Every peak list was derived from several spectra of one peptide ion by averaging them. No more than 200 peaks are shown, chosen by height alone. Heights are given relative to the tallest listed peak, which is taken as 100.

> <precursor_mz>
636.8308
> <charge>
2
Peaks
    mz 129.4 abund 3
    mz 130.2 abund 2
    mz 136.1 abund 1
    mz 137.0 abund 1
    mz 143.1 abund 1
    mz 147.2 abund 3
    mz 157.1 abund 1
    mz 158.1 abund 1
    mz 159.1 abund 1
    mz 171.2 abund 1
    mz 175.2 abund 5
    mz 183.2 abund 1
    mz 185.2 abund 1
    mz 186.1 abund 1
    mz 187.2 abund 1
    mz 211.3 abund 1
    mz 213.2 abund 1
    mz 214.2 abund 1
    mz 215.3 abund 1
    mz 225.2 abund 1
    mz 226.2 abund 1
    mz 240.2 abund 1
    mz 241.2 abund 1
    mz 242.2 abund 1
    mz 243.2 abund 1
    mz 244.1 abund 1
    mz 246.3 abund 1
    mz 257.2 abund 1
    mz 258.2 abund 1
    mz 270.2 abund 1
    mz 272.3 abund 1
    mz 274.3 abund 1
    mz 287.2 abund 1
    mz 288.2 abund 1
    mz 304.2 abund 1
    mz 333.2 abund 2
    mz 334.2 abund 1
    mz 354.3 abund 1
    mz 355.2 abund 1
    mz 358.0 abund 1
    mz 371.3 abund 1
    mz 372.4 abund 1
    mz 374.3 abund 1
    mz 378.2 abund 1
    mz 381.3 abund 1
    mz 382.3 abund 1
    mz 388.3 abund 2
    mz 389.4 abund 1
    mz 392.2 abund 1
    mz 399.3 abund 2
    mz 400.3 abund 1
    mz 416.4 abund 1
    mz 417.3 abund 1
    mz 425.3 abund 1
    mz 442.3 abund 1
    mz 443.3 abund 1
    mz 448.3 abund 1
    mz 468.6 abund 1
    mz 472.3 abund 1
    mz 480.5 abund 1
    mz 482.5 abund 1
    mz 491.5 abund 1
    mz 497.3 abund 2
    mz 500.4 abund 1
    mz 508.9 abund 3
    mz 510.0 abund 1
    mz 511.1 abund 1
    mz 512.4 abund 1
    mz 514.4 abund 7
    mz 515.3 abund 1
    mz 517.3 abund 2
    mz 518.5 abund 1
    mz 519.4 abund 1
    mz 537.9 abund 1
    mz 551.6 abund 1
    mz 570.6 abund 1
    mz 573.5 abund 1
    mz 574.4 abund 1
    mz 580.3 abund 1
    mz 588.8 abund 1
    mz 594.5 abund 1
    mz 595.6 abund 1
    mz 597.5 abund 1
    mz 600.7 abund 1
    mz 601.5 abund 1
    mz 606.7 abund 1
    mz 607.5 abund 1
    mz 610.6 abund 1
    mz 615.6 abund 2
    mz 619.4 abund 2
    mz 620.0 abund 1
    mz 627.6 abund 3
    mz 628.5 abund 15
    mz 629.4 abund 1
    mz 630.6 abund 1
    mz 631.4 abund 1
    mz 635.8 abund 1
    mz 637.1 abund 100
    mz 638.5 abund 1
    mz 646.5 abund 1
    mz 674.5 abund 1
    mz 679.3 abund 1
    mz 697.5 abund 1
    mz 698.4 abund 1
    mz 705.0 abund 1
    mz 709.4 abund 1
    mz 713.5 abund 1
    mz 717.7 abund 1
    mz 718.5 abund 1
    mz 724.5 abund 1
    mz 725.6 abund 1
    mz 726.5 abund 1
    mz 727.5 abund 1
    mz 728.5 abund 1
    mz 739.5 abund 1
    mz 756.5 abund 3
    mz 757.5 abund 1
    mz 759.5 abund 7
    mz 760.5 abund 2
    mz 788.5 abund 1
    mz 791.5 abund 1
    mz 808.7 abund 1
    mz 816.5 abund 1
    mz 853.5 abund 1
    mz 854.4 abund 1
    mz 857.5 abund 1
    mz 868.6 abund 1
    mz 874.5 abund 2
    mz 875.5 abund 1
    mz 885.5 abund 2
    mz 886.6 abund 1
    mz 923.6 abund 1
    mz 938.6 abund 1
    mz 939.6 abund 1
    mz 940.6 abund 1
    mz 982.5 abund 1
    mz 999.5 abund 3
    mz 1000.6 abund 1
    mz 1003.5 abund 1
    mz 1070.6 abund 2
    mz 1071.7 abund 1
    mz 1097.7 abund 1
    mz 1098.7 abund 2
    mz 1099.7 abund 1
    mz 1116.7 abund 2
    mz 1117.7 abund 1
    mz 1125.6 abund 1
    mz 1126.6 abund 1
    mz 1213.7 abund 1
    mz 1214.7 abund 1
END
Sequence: RLEDLEENVR (0.99)
Mods: none | Chemical formula: C52H89N17O20 | Calculated mass: 1271.6470 Da | Matched intensity: 22% | Bond coverage: 9 of 9
Interpreted peaks:
m/z 157.1: y1-H2O+
m/z 175.2: y1+
m/z 270.2: b2+
m/z 274.3: y2+
m/z 381.3: b3-H2O+
m/z 388.3: y3+
m/z 389.4: y3+ 13C
m/z 399.3: b3+
m/z 400.3: b3+ 13C
m/z 497.3: b4-NH3+
m/z 514.4: b4+
m/z 515.3: b4+ 13C
m/z 517.3: y4+
m/z 518.5: y4+ 13C
m/z 646.5: y5+
m/z 756.5: b6+
m/z 757.5: b6+ 13C
m/z 759.5: y6+
m/z 760.5: y6+ 13C
m/z 874.5: y7+
m/z 875.5: y7+ 13C
m/z 885.5: b7+
m/z 886.6: b7+ 13C
m/z 982.5: b8-NH3+
m/z 999.5: b8+
m/z 1000.6: b8+ 13C
m/z 1003.5: y8+
m/z 1070.6: a9+
m/z 1098.7: b9+
m/z 1099.7: b9+ 13C
m/z 1116.7: y9+
m/z 1117.7: y9+ 13C

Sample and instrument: Organism: Zea mays. Fragmentation used: HCD. The fragment scans are low resolution (about ±0.5 m/z).